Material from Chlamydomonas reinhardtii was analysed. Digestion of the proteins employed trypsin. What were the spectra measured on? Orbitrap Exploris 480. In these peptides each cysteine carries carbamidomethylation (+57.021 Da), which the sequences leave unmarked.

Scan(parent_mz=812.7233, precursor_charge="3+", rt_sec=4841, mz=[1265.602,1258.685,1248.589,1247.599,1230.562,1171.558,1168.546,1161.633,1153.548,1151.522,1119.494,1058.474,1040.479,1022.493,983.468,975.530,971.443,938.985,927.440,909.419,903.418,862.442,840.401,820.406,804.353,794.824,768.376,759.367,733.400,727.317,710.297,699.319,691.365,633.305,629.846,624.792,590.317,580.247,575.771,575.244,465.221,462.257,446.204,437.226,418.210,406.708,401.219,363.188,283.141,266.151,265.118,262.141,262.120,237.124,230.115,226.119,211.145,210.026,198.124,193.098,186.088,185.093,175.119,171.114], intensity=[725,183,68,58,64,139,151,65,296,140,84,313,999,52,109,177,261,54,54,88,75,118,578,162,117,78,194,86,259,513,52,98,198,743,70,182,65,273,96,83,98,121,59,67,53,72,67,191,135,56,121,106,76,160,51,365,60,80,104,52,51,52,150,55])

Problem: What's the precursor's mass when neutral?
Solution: 2435.148 Da, i.e. (m/z − 1.00728) × 3.

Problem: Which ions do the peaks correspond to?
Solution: 262.141 (y2 +DK); 363.188 (y3 +T); 462.257 (y4 +V); 590.317 (y5 +Q); 691.365 (y6 +T); 820.406 (y7 +E); 983.468 (y8 +Y); 1168.546 (y10 +QG); 1265.602 (y11 +P); 633.305 (y11^2); 465.221 (b5); 580.247 (b6 +D); 727.317 (b7 +F); 840.401 (b8 +I); 971.443 (b9 +M); 1058.474 (b10 +S); 1171.558 (b11 +L); 1151.522 (y10-NH3); 575.771 (y10-H2O^2); 1247.599 (y11-H2O); 624.792 (y11-NH3^2); 710.297 (b7-NH3); 1153.548 (b11-H2O); 437.226 (a5); 699.319 (a7); 186.088 (internal AN); 198.124 (internal PQ-CO); 211.145 (internal LP); 226.119 (internal PQ); 230.115 (internal TQ); 283.141 (internal PQG); 446.204 (internal PQGY); 575.244 (internal PQGYE)

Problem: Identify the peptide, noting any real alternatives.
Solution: AANAHDFIMSLPQGYETQVTDK (prob. 99%)

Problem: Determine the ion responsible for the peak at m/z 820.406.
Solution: The identity of the m/z 820.406 peak is y7: the last 7 residues (ETQVTDK), charge 1+.

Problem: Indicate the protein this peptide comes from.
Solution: Uncharacterized protein (CHLRE_16g692300v5, A0A2K3CSH8), residues 477 to 498.

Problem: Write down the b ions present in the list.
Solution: b5, b6, b7, b8, b9, b10 and b11.